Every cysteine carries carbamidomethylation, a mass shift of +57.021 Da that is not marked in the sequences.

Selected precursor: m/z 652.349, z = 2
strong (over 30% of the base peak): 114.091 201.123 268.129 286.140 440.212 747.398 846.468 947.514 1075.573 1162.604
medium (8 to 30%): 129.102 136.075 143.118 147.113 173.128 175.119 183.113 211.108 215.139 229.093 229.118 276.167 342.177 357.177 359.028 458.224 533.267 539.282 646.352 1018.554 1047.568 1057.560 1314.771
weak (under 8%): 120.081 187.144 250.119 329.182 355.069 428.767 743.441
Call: [Acetyl]-VSGATVTIQETR 90%
Modifications: acetylation on the N-terminus; Formula: C54H94N16O21; Monoisotopic mass: 1302.6779 Da; Matched intensity: 83%; Bonds covered: 10 of 11; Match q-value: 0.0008; Order not fixed by the main ion series: Q9-E10
Assigned peaks: 114.091 a1; 175.119 y1; 187.144 int(TI-CO); 201.123 a2; 211.108 b2-H2O; 215.139 int(TI); 229.118 b2; 268.129 b3-H2O; 276.167 y2; 286.140 b3; 329.182 a4; 357.177 b4; 440.212 b5-H2O; 458.224 b5; 533.267 y4; 539.282 b6-H2O; 646.352 y5; 747.398 y6; 846.468 y7; 947.514 y8; 1018.554 y9; 1057.560 y10-H2O; 1075.573 y10; 1162.604 y11

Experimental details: The biological source of the sample is Nicotiana benthamiana. Sample conditions: material: leaf nuclear fractions and isolated Cajal bodies; extract: fluorescence-activated sorted nuclei and particles, crosslink reversed; method: label-free, Orbitrap Exploris 480, top20 HCD; pooled peak list. Digest: trypsin. Peaks come from MaxQuant's processed lists, in which most multiply charged fragments are given as 1+.